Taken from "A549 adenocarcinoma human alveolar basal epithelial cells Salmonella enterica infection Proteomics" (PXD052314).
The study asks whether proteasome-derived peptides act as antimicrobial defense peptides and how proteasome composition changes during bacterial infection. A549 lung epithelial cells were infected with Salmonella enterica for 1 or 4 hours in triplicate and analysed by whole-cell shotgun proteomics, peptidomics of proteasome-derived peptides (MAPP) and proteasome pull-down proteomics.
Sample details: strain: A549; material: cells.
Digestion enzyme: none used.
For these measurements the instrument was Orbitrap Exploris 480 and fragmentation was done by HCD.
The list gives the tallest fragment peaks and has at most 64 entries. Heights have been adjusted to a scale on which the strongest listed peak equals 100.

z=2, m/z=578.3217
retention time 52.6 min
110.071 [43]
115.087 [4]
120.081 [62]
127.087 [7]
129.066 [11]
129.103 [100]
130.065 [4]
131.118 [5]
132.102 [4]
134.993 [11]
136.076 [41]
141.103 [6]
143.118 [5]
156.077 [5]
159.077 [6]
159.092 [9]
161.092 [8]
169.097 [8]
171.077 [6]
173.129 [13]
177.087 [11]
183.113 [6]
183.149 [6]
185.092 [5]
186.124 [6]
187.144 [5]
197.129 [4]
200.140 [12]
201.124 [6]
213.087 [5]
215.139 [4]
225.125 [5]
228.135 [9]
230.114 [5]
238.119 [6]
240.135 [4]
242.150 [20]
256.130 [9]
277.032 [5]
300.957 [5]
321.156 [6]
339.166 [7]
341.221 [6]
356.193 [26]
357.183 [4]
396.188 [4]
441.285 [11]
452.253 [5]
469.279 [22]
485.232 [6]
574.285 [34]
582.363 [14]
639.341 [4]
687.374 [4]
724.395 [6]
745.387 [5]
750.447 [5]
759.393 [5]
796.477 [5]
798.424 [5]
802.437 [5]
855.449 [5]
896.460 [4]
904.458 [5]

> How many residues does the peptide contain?
Residue count: 12.

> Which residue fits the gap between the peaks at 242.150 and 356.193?
The two peaks differ by 114.043; this matches asparagine (N), residue mass 114.043.

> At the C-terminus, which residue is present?
A (alanine).

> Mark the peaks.
m/z 161.092: y2 +AA
m/z 574.285: y7
m/z 687.374: y8 +I
m/z 242.150: b2 +LQ
m/z 356.193: b3 +N
m/z 469.279: b4 +I
m/z 582.363: b5 +I
m/z 750.447: b7 +PA
m/z 225.125: b2-NH3
m/z 339.166: b3-NH3
m/z 452.253: b4-NH3
m/z 441.285: a4
m/z 230.114: int(TGA)
m/z 238.119: int(PAS-H2O)
m/z 256.130: int(PAS)
m/z 341.221: int(NII)

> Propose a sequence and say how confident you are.
LQNIIPASTGAA - 99%

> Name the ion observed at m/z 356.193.
The identity of the m/z 356.193 peak is b3: the first 3 residues (LQN), charge 1+.

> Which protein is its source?
Glyceraldehyde-3-phosphate dehydrogenase (GAPDH, P04406, Homo sapiens), residues 203 to 214.